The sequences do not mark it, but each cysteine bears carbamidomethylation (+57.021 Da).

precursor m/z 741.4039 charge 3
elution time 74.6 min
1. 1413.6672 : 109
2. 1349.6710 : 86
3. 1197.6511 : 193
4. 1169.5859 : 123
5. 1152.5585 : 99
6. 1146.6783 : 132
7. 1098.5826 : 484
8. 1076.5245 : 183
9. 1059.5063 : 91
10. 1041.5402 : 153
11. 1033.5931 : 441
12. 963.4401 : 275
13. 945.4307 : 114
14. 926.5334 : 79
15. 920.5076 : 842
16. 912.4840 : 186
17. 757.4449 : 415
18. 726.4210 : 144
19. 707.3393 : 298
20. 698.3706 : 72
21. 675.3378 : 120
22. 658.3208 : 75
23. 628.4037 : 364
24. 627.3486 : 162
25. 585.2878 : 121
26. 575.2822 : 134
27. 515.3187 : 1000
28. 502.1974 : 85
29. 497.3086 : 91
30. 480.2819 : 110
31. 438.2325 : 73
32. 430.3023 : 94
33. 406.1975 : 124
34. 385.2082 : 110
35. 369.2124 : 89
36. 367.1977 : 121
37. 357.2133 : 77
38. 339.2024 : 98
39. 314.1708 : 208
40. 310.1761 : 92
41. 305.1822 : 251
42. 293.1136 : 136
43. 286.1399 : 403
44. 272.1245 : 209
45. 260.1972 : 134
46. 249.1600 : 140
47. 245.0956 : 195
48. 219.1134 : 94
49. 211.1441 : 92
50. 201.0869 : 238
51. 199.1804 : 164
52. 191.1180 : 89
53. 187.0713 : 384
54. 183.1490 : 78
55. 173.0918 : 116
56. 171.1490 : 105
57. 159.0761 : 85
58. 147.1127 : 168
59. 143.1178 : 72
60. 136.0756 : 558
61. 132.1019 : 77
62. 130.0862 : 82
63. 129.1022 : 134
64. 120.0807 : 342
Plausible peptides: {"FAENLTTEGIILYELPIGTK": "70%", "FAENITTEGIILYELPIGTK": "30%"}
Observed mass: 2221.190 Da
Matched peaks (top candidate): 147.1127 (y1); 305.1822 (y3); 515.3187 (y5); 628.4037 (y6); 757.4449 (y7); 920.5076 (y8); 1033.5931 (y9); 1146.6783 (y10); 219.1134 (b2); 575.2822 (b5); 963.4401 (b9); 1076.5245 (b10); 129.1022 (y1-H2O); 130.0862 (y1-NH3); 497.3086 (y5-H2O); 249.1600 (y5-H2O²⁺); 658.3208 (b6-H2O); 945.4307 (b9-H2O); 1059.5063 (b10-NH3); 191.1180 (a2); 159.0761 (internal GT); 183.1490 (internal LP-CO); 187.0713 (internal EG); 211.1441 (internal LP); 293.1136 (internal YE); 369.2124 (internal PIGT); 406.1975 (internal LYE); 120.0807 (imm. F); 136.0756 (imm. Y)
Looks chimeric with: EAALAELLPM[Oxidation]QEGDFYGILK, 3+, precursor 742.04. Ions: 201.0869 (b2); 260.1972 (y2); 272.1245 (b3); 385.2082 (b4); 430.3023 (y4); 585.2878 (b6); 698.3706 (b7); 912.4840 (y8); 1169.5859 (y10); 1413.6672 (y12)

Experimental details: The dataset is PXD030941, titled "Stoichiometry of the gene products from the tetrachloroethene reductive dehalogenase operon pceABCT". The analysed material came from Dehalobacter restrictus. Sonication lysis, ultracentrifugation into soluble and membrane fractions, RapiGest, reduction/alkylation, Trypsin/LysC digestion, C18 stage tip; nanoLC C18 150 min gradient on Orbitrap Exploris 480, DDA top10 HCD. Cleavage enzyme: trypsin. Mass spectrometer: Orbitrap Exploris 480. Fragmentation method: HCD.